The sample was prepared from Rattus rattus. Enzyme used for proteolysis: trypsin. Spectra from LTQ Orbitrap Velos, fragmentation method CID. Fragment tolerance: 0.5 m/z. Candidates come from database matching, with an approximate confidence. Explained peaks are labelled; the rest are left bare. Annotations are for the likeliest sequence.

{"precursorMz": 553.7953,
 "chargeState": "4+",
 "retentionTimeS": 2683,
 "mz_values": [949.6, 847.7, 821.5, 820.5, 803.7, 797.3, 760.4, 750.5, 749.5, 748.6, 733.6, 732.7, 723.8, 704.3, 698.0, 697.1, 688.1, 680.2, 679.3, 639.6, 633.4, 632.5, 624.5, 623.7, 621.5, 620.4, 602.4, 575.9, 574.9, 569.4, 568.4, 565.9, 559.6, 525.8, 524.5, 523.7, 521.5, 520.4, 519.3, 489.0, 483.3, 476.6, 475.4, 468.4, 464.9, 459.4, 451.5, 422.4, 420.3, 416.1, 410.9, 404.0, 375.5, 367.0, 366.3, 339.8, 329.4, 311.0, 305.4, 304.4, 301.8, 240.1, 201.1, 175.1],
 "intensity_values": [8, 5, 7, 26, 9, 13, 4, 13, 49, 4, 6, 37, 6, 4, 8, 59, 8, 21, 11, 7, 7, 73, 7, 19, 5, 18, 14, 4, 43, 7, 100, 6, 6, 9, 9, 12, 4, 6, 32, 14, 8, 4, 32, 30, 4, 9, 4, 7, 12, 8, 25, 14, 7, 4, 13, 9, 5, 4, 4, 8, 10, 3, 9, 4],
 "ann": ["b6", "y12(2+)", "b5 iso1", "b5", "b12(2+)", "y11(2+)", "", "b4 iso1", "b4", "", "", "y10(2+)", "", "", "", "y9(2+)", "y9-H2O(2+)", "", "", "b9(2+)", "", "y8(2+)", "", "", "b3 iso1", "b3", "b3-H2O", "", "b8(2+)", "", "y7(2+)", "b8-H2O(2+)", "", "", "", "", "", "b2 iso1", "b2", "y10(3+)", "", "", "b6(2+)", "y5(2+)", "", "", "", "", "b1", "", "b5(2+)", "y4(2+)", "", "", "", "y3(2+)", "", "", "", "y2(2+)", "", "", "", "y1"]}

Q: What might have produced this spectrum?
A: [+304.2054]-DVTEAEQAEEQAK[+304.2054]R
How sure: 0.99

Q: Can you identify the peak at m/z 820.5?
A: m/z: 820.5 | Ion: b5 | Description: the first 5 residues (DVTEA), charge 1+

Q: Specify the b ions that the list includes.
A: b1, b2, b3, b4, b5, b6, b8, b9 and b12.